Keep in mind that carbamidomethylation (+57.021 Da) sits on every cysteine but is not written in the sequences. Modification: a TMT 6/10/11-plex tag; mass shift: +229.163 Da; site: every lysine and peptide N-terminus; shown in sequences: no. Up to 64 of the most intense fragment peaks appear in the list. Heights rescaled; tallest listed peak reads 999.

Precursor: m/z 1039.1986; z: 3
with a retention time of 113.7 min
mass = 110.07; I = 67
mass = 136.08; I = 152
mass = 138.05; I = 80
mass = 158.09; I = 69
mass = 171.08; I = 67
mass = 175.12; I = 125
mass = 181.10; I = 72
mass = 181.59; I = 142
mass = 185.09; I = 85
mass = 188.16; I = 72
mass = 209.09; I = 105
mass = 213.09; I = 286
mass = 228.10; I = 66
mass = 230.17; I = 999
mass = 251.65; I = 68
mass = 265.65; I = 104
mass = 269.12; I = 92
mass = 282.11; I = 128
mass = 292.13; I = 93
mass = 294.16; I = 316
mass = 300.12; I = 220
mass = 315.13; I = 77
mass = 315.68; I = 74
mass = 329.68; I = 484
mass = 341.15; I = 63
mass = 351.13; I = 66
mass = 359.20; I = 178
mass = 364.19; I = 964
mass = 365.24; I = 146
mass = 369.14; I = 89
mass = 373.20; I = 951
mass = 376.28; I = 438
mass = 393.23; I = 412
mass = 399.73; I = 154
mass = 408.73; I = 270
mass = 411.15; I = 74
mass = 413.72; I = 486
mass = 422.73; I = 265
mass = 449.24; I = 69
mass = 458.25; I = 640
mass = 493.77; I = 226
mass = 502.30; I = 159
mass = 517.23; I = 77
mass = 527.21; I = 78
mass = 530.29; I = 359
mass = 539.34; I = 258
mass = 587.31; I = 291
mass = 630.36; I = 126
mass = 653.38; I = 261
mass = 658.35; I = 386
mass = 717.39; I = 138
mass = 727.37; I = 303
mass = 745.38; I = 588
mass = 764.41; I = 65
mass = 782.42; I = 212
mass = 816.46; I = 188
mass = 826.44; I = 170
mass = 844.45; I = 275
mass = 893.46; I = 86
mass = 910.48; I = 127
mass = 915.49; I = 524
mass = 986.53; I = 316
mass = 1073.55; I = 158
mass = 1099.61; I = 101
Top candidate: YHGASVAALGTQPDSSSAIYQENYK
Reliability: 99%
Other contenders: none
Modified residues: only the fixed ones
Formula: C132[13C]8H213N33[15N]2O45
Calculated mass: 3114.5664 Da
Precursor mass error: +2.4 ppm
Intensity explained: 86%
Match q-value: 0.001
Protein: Methylcrotonoyl-CoA carboxylase beta chain, mitochondrial (MCCC2, A0A0B8S051)
Residues: 23-47
Species: Sus scrofa
Observed mass: 3114.574 Da
Order taken from the database: G10-I19
Explained peaks: y1 376.28 | y2 539.34 | y3 653.38 | y4 782.42 | y5 910.48 | y6 1073.55 | b1 393.23 | b2 530.29 | b2 2+ 265.65 | b3 587.31 | b3 2+ 294.16 | b4 658.35 | b4 2+ 329.68 | b5 745.38 | b5 2+ 373.20 | b6 844.45 | b6 2+ 422.73 | b7 915.49 | b7 2+ 458.25 | b8 986.53 | b8 2+ 493.77 | b9 1099.61 | y4-H2O 764.41 | y5-NH3 893.46 | b5-H2O 727.37 | b5-H2O 2+ 364.19 | b6-H2O 826.44 | b6-H2O 2+ 413.72 | b7-H2O 2+ 449.24 | a1 365.24 | a2 502.30 | a4 630.36 | a5 717.39 | a6 816.46 | int. PD-CO 185.09 | int. PD 213.09 | int. PDS-H2O 282.11 | int. YQ 292.13 | int. PDS 300.12 | int. QPD 341.15 | immonium H 110.07 | immonium Y 136.08 | intact tag 230.17

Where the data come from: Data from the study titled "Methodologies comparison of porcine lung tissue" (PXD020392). The analysed material came from Sus scrofa domesticus. Proteolysis: trypsin. Setup: Orbitrap Fusion Lumos, HCD.